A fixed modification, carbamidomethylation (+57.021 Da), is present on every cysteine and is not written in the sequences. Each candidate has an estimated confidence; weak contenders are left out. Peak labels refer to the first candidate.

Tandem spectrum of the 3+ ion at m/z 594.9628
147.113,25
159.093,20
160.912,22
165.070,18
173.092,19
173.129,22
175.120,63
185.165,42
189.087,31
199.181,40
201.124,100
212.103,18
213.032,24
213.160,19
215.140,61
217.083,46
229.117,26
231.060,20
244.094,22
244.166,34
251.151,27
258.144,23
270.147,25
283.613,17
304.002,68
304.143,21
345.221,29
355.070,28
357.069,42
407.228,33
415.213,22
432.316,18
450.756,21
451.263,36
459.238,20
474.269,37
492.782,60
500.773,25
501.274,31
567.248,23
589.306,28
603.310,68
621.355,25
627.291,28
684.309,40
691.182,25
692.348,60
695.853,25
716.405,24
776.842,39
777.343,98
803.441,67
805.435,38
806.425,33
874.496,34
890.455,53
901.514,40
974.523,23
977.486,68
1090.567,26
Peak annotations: 147.113 is y1, 244.166 is y2, 407.228 is y3, 621.355 is y5, 304.143 is b2, 627.291 is b5, 684.309 is b6
Match: M[Oxidation]RPPEGYDTVTLYPK, probability 0.90
Elemental formula: C80H123N19O25S
Explained intensity: 10%
Backbone bonds with an ion: 7 of 14
Observed mass: 1781.867 Da
Order not shown by the fragments: M1-R2, P3-E5, Y7-V10, T11-L12
Probably co-isolated: LHNQQALSSSIEEGLR [z=3] - 175.120 is y1, 251.151 is b2, 345.221 is y3, 474.269 is y4, 603.310 is y5, 692.348 is b6, 805.435 is b7, 890.455 is y8, 977.486 is y9, 1090.567 is y10

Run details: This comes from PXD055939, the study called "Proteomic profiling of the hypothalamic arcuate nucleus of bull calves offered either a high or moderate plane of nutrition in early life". Species: Bos taurus. Recorded for this sample: material: hypothalamic arcuate nucleus. Cleaved with trypsin. MS2 spectra: HCD, acquired on Q Exactive HF.